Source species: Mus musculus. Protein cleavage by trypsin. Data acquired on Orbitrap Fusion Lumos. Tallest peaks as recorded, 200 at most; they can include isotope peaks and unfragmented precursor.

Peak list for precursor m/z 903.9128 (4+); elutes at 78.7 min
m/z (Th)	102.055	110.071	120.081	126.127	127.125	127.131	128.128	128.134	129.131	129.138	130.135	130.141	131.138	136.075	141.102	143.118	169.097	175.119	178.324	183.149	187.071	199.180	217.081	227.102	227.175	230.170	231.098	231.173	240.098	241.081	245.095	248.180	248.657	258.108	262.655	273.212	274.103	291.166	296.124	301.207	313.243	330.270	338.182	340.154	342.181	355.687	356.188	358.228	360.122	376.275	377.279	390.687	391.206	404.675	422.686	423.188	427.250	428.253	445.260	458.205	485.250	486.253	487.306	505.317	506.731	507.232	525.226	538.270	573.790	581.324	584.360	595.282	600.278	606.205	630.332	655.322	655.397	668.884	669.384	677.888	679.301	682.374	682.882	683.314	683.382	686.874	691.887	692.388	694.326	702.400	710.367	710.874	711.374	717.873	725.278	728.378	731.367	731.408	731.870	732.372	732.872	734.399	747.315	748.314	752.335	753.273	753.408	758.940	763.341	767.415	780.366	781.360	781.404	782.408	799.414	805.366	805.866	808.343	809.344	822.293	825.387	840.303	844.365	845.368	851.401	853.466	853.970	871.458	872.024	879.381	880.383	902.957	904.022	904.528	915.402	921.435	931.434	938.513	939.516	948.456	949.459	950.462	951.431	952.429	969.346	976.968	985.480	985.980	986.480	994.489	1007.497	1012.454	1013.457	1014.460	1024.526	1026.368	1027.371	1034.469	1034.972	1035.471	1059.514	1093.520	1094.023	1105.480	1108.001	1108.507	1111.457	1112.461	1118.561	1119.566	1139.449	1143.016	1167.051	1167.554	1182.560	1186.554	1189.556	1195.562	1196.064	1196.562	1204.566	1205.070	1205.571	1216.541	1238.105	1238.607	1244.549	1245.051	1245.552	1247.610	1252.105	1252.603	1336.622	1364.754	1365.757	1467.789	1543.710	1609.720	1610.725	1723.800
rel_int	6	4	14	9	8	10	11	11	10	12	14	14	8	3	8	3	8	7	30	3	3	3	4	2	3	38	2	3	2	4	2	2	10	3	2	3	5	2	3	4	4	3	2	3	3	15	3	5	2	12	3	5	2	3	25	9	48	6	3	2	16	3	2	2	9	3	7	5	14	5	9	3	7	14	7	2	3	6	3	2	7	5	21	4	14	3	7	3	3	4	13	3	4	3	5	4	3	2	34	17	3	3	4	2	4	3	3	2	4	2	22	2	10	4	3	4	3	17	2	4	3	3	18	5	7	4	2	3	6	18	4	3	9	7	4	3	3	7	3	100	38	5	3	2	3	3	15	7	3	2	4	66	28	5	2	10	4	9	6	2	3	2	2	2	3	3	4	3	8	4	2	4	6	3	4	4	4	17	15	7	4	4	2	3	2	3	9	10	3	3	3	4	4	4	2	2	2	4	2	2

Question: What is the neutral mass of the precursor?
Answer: 3611.622 Da = 4 × (m/z − 1.00728).

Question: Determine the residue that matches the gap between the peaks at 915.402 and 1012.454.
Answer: With a residue mass of 97.053, proline (P) matches the gap of 97.052.

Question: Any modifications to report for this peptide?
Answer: Yes - a TMT 6/10/11-plex tag on the N-terminus, phosphorylation on S3, a TMT 6/10/11-plex tag on K10, methylthio (MMTS) blocking on C14 and oxidation on M24.

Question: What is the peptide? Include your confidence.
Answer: [TMT6plex]-AGS[Phospho]PGEAPEK[TMT6plex]PPFC[Methylthio]DFSEGLPAPM[Oxidation]DFYR
Est. probability: 99%

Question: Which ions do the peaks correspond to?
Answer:
ion	m/z
y1	175.119
y2	338.182
y3	485.250
y4	600.278
y5	747.315
y6	844.365
y6^2	422.686
y7	915.402
y7^2	458.205
y8	1012.454
y8^2	506.731
y10	1182.560
b1	301.207
b2	358.228
b3	525.226
b5	679.301
b6	808.343
b7	879.381
b9	1105.480
b10^2	731.870
b15^2	1034.469
b16^2	1108.001
b19^2	1244.549
y5-64	683.314
y6-64	780.366
y6-64^2	390.687
y7-64	851.401
y8-64	948.456
y10-64	1118.561
y11-64	1247.610
b3-98	427.250
b5-98	581.324
b6-98	710.367
b7-98	781.404
b9-98	1007.497
b10-98	1364.754
b10-98^2	682.882
b11-98^2	731.408
b13-98^2	853.466
b15-98^2	985.480
b17-17^2	1143.016
b18-98^2	1167.051
b19-98^2	1195.562
b20-98^2	1252.105
a1	273.212
internal-AP-28	141.102
internal-AP	169.097
internal-GE	187.071
internal-SE	217.081
internal-PE	227.102
internal-GEA-18	240.098
internal-PM[Oxidation]	245.095
internal-GEA	258.108
internal-SEG	274.103
internal-PPF	342.181
internal-PM[Oxidation]D	360.122
internal-EK[TMT6plex]	487.306
internal-PEK[TMT6plex]	584.360
internal-PPFC[Methylthio]D	606.205
internal-APEK[TMT6plex]	655.397
internal-PPFC[Methylthio]DF	753.273
Imm-E	102.055
Imm-F	120.081
Imm-Y	136.075
whole tag	230.170
tag reporter	126.127
tag reporter	127.125
tag reporter	127.131
tag reporter	128.128
tag reporter	128.134
tag reporter	129.131
tag reporter	129.138
tag reporter	130.135
tag reporter	130.141
tag reporter	131.138
whole tag+i	231.173
y6^2+i	423.188
b3-98+i	428.253
y3+i	486.253
y8^2+i	507.232
b10-98^2+i	683.382
b6-98+i	711.374
b10^2+i	732.372
b10^2+2i	732.872
y5+i	748.314
b7-98+i	782.408
b6+i	809.344
y6+i	845.368
b13-98^2+i	853.970
b7+i	880.383
y8-64+i	949.459
y8-64+2i	950.462
b15-98^2+i	985.980
b15-98^2+2i	986.480
y8+i	1013.457
y8+2i	1014.460
b15^2+i	1034.972
b15^2+2i	1035.471
b16^2+i	1108.507
y10-64+i	1119.566
b18-98^2+i	1167.554
b19-98^2+i	1196.064
b19-98^2+2i	1196.562
b19^2+i	1245.051
b19^2+2i	1245.552
b20-98^2+i	1252.603
b10-98+i	1365.757